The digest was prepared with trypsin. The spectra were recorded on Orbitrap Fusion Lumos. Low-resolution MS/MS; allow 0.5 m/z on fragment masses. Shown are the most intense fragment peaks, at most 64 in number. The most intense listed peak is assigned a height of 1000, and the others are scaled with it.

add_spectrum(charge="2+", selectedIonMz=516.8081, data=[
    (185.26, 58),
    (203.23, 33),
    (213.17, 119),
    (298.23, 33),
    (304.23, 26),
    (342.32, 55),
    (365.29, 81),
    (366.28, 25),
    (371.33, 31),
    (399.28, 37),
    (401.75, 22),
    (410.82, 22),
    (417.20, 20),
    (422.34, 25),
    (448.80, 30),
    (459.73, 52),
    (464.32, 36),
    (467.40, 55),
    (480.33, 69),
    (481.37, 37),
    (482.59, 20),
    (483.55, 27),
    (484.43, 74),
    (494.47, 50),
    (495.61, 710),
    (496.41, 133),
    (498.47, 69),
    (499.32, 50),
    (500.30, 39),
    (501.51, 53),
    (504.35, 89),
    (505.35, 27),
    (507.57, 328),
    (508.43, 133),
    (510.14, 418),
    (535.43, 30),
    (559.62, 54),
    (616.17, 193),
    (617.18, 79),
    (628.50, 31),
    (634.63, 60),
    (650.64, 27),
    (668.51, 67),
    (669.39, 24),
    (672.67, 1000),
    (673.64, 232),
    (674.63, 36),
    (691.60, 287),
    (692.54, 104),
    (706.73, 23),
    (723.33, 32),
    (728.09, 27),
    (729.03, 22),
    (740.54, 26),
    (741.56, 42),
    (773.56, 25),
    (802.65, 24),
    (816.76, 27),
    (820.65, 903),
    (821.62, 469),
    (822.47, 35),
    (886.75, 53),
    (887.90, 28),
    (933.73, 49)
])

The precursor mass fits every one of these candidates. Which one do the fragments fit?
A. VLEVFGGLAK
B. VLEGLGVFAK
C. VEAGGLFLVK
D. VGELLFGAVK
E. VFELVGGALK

The answer is B. The counts of b and y ions that match are 8 for A, 13 for B, 4 for C, 5 for D and 4 for E.

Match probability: 0.99
Peak assignments:
- y(3), 365.29
- y(4), 464.32
- y(6), 634.63
- y(7), 691.60
- y(8), 820.65
- y(9), 933.73
- b(2), 213.17
- b(3), 342.32
- b(4), 399.28
- b(7), 668.51
- b(9), 886.75
- y(5)-NH3, 504.35
- b(5)-H2O, 494.47
- a(2), 185.26
- a(4), 371.33
- prec-H2O++, 507.57
- y(3) iso1, 366.28
- y(5)-NH3 iso1, 505.35
- b(7) iso1, 669.39
- y(7) iso1, 692.54
- y(8) iso1, 821.62
- b(9) iso1, 887.90